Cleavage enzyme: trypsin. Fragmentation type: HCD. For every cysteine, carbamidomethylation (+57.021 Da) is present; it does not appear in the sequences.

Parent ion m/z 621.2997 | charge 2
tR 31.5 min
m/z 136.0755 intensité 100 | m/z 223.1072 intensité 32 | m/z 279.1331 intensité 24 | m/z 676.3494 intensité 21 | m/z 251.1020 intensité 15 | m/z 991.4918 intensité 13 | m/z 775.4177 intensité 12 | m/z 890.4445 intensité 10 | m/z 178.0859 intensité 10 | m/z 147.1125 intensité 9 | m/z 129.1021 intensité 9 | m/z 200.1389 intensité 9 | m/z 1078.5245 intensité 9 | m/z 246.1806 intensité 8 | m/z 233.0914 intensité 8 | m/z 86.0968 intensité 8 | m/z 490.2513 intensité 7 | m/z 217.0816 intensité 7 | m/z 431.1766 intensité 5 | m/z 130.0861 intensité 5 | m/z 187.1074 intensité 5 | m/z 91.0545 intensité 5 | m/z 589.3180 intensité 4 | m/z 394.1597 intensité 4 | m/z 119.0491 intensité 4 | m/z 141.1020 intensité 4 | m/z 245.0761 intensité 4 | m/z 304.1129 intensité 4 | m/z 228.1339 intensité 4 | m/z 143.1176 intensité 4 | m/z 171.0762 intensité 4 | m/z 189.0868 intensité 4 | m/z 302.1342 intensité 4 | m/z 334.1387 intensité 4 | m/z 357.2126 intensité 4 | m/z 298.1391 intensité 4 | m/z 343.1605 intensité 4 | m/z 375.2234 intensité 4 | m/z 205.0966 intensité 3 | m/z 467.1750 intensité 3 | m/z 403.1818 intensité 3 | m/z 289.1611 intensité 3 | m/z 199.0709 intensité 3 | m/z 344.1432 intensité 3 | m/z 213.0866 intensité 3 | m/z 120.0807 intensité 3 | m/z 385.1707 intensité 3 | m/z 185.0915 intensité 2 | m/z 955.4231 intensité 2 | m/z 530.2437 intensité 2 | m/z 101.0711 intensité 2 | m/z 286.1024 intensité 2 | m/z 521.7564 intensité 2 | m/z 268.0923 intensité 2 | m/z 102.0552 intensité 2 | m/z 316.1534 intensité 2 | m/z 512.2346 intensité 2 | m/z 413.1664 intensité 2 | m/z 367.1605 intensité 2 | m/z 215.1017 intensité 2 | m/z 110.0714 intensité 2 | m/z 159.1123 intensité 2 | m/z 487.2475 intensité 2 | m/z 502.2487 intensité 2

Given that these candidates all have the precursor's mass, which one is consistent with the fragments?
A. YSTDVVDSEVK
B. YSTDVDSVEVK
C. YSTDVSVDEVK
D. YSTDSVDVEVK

Best fit: C
Matched b and y ions: 10 for A, 10 for B, 12 for C and 10 for D.

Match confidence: 0.99
Matched peaks: 102.06 = imm E; 129.10 = y1-H2O; 130.09 = y1-NH3; 136.08 = imm Y; 147.11 = y1; 159.11 = int. VS-CO; 171.08 = int. ST-H2O; 187.11 = int. VS; 189.09 = int. ST; 199.07 = int. TD-H2O; 215.10 = int. DV; 217.08 = int. TD; 223.11 = a2; 233.09 = b2-H2O; 245.08 = int. DE; 246.18 = y2; 251.10 = b2; 286.10 = int. STD-H2O; 302.13 = int. DVS; 304.11 = int. STD; 334.14 = b3-H2O; 344.14 = int. VDE; 357.21 = y3-H2O; 375.22 = y3; 403.18 = int. STDV; 431.18 = int. SVDE; 467.18 = b4; 487.25 = y9-H2O 2+; 490.25 = y4; 589.32 = y5; 676.35 = y6; 775.42 = y7; 890.44 = y8; 991.49 = y9; 1078.52 = y10